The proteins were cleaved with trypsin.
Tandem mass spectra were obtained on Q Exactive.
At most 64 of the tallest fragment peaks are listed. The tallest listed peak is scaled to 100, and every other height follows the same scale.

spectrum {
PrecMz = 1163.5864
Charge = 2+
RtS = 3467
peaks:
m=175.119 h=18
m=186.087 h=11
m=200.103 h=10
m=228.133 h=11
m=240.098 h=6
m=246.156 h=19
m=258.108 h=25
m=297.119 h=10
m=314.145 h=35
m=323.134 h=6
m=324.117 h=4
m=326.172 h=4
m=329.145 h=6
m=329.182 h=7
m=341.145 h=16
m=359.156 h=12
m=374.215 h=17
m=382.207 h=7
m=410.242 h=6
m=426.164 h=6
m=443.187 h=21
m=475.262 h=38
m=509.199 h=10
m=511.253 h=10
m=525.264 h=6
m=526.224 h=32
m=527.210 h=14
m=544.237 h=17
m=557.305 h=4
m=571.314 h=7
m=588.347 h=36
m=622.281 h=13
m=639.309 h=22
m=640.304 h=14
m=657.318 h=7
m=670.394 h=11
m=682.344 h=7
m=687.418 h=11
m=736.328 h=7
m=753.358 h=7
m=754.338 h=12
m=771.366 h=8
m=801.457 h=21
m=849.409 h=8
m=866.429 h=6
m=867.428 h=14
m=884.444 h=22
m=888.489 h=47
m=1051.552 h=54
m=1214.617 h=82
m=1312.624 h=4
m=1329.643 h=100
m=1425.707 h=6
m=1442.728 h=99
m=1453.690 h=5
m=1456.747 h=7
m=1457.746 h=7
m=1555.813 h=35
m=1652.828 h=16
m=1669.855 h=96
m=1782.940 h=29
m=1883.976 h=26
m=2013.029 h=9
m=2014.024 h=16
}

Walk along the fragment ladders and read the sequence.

Precursor m/z 1163.5864, charge 2+, neutral mass 2325.158 Da.

Start at 19.018 (water plus a proton) and follow the y series from the C-terminus:
y1 175.119: +156.101 = R
y2 246.156: +71.037 = A
y3 374.215: +128.059 = Q
y4 475.262: +101.047 = T
y5 588.347: +113.085 = L/I
y6 687.418: +99.071 = V
y7 801.457: +114.039 = N
y8 888.489: +87.032 = S
y9 1051.552: +163.063 = Y
y10 1214.617: +163.065 = Y
y11 1329.643: +115.026 = D
y12 1442.728: +113.085 = L/I
y13 1555.813: +113.085 = L/I
y14 1669.855: +114.042 = N
y15 1782.940: +113.085 = L/I
y16 1883.976: +101.036 = T
y17 2013.029: +129.053 = E
Subtract the last y ion from the whole peptide (MH+): 313.14 = a stretch that the mass alone does not identify

The b series goes from the N-terminus, and its starting value is a proton (1.007):
b2 186.087: +185.080 = a gap that may be A + N, or G + Q (this step gives no order)
b3 314.145: +128.058 = Q
b4 443.187: +129.042 = E
b5 544.237: +101.050 = T
b6 657.318: +113.081 = L/I
b7 771.366: +114.048 = N
b8 884.444: +113.078 = L/I

Partial sequence: <185.080>QETLNLLDYYSNVLTQAR. Any L could be I.

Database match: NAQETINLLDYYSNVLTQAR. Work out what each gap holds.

- NA: calculated 185.080, observed 185.080
The whole peptide comes to 2325.160 Da, against 2325.158 measured.

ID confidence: 99%
Fragment ions: 175.119 [y1] | 246.156 [y2] | 374.215 [y3] | 475.262 [y4] | 588.347 [y5] | 687.418 [y6] | 801.457 [y7] | 888.489 [y8] | 1051.552 [y9] | 1214.617 [y10] | 1329.643 [y11] | 1442.728 [y12] | 1555.813 [y13] | 1669.855 [y14] | 1782.940 [y15] | 1883.976 [y16] | 2013.029 [y17] | 186.087 [b2] | 314.145 [b3] | 443.187 [b4] | 544.237 [b5] | 657.318 [b6] | 771.366 [b7] | 884.444 [b8] | 571.314 [y5-NH3] | 670.394 [y6-NH3] | 1312.624 [y11-NH3] | 1425.707 [y12-NH3] | 1652.828 [y14-NH3] | 297.119 [b3-NH3] | 426.164 [b4-NH3] | 526.224 [b5-H2O] | 527.210 [b5-NH3] | 639.309 [b6-H2O] | 753.358 [b7-H2O] | 754.338 [b7-NH3] | 866.429 [b8-H2O] | 867.428 [b8-NH3] | 200.103 [int AQ] | 228.133 [int IN] | 240.098 [int QE-H2O] | 258.108 [int QE] | 329.145 [int AQE] | 329.182 [int TIN] | 341.145 [int QET-H2O] | 359.156 [int QET] | 2014.024 [y17 isotope]